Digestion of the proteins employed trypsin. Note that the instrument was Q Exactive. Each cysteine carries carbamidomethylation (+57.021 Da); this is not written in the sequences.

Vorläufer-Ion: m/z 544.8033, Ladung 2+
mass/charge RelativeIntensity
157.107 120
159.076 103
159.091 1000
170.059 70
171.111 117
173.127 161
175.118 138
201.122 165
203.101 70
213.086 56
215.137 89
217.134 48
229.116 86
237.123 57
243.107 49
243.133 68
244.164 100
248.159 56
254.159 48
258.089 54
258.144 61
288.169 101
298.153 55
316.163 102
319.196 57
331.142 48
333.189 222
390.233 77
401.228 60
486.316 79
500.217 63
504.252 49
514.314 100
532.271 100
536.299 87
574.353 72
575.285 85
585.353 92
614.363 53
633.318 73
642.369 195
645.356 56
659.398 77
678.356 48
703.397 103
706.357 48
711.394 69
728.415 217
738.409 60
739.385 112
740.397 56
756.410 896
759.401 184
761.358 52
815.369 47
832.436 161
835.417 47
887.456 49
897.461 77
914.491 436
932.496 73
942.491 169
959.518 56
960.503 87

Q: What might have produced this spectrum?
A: RPFIAGNWK (almost certain)

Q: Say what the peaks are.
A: imm W (159.091) | internal AGN (243.107) | b2 (254.159) | y2-NH3 (316.163) | y2 (333.189) | b3 (401.228) | a4 (486.316) | y4 (504.252) | b4 (514.314) | y5 (575.285) | b5 (585.353) | b6 (642.369) | a7 (728.415) | b7-H2O (738.409) | b7-NH3 (739.385) | b7 (756.410) | a8 (914.491) | y8 (932.496) | b8 (942.491)

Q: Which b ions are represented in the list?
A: b2, b3, b4, b5, b6, b7 and b8.

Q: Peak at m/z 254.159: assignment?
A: m/z 254.159 is identified as b2, representing the first 2 residues (RP), charge 1+.

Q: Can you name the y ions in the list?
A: y2, y4, y5 and y8.